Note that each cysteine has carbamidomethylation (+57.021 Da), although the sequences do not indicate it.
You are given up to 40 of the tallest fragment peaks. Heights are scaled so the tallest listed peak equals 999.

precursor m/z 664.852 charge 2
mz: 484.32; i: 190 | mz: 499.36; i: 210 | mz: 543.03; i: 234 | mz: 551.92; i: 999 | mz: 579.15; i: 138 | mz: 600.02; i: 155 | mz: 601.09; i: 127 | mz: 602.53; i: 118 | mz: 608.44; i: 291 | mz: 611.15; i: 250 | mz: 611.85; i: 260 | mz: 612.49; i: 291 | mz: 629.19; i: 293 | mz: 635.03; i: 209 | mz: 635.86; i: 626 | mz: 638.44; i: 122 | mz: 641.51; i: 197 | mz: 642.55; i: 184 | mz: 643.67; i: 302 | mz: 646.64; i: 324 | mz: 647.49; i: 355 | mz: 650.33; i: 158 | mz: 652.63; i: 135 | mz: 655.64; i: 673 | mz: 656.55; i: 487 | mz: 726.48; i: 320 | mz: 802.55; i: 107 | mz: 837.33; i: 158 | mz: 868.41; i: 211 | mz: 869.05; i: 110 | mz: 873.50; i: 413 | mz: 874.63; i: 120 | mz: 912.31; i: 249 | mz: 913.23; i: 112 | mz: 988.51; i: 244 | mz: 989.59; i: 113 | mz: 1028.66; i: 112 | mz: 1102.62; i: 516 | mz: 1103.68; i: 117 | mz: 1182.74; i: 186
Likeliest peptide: LLNDFNQSLHK
How sure: firm
Explained intensity: 44%; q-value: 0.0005; Protein match: Uncharacterized protein (NWMN_2386, A0A0H3KIS6); Position in protein: 4-14; Precursor neutral mass: 1327.689 Da; Order not shown by the fragments: S8-H10
Labelled peaks:
| m/z | ion |
|---|---|
| 484.32 | y4 |
| 612.49 | y5 |
| 726.48 | y6 |
| 873.50 | y7 |
| 988.51 | y8 |
| 1102.62 | y9 |
| 551.92 | y9²⁺ |
| 608.44 | y10²⁺ |
| 1182.74 | b10 |
| 1028.66 | b9-NH3 |
| 655.64 | precursor-H2O²⁺ |
| 874.63 | y7 iso1 |
| 989.59 | y8 iso1 |
| 1103.68 | y9 iso1 |

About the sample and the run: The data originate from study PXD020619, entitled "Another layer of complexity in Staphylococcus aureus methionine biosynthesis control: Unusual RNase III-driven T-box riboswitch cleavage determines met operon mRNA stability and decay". Source species: Staphylococcus aureus subsp. aureus str. Newman. Sample details: strain: Newman; material: cells; medium: chemically defined medium without methionine; treatment: methionine addition after methionine deprivation; dose: 10 mM methionine; time: 60 min after methionine addition; method: Orbitrap Elite, label-free. enzyme=trypsin. Fragmentation used: CID. Low-resolution MS/MS; allow 0.5 m/z on fragment masses.